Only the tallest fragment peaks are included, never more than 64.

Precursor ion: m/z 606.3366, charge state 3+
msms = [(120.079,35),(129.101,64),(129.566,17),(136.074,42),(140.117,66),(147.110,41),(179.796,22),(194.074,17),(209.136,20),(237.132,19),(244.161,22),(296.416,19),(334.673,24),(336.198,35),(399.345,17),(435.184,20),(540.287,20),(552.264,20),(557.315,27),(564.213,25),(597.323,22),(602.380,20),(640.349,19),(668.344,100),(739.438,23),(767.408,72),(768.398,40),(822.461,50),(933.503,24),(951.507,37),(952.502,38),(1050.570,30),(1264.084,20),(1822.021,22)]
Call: HVVFGQVVEGYDVIKK
ID confidence: secure, 99%
Other candidates: none close
Calculated mass: 1815.9883 Da
Precursor error: -0.2 ppm
Intensity explained: 60%
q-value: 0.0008
Order not shown by the fragments: H1-V2, F4-G5, G10-Y11, D12-K15
Fragment annotation:
y1+: 147.110
y5+: 602.380
y7+: 822.461
y8+: 951.507
y9+: 1050.570
b2+: 237.132
b3+: 336.198
b5+: 540.287
b6+: 668.344
b6++: 334.673
b7+: 767.408
y1-H2O+: 129.101
a2+: 209.136
a6+: 640.349
int GYDV: 435.184
immonium F: 120.079
immonium Y: 136.074

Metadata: The sample: organism: Nicotiana benthamiana. The peptides result from digestion with trypsin. Which instrument and fragmentation? Orbitrap Exploris 480 and HCD.